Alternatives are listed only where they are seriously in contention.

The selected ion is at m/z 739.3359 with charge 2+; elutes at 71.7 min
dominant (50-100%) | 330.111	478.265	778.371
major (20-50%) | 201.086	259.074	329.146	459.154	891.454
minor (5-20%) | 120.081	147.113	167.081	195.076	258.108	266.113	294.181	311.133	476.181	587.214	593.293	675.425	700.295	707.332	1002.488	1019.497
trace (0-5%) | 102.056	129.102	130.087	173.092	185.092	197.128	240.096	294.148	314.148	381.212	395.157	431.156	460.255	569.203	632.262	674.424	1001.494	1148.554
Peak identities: [(102.056, "E immonium"), (120.081, "F immonium"), (129.102, "y1-18"), (130.087, "y1-17"), (147.113, "y1"), (167.081, "internal PS-18"), (173.092, "internal AE-28"), (185.092, "internal PS"), (195.076, "b2-64"), (201.086, "internal AE"), (240.096, "internal EQ-18"), (258.108, "internal EQ"), (259.074, "b2"), (266.113, "b3-64"), (294.181, "y2"), (311.133, "internal AEQ-18"), (329.146, "internal AEQ"), (330.111, "b3"), (381.212, "y3"), (395.157, "b4-64"), (431.156, "a4"), (459.154, "b4"), (460.255, "y4-18"), (476.181, "internal M[+15.9949]AEQ"), (478.265, "y4"), (569.203, "b5-18"), (587.214, "b5"), (593.293, "y5"), (700.295, "b6"), (707.332, "y6"), (778.371, "y7"), (891.454, "y8"), (1001.494, "y9-18"), (1002.488, "y9-17"), (1148.554, "y10")]
Best candidate: [-17.0265]-QM[+15.9949]AEQIANDPSFK
Est. probability: 0.99
Monoisotopic mass: 1476.6555 Da | Mass error: +1.2 ppm | Explained intensity: 95% | Bond coverage: 11 of 12 | Organism: Chlamydomonas reinhardtii

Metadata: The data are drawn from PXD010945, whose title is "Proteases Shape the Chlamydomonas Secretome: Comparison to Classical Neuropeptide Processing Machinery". The biological material was derived from Chlamydomonas reinhardtii. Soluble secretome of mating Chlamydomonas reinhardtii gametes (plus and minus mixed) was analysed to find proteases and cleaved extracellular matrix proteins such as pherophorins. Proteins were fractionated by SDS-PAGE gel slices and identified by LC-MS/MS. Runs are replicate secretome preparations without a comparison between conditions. The sample: material: soluble secretome of mating gametes; extract: SDS-PAGE gel slice, tryptic digest. For digestion, trypsin was used. The measurements were made on Orbitrap Fusion.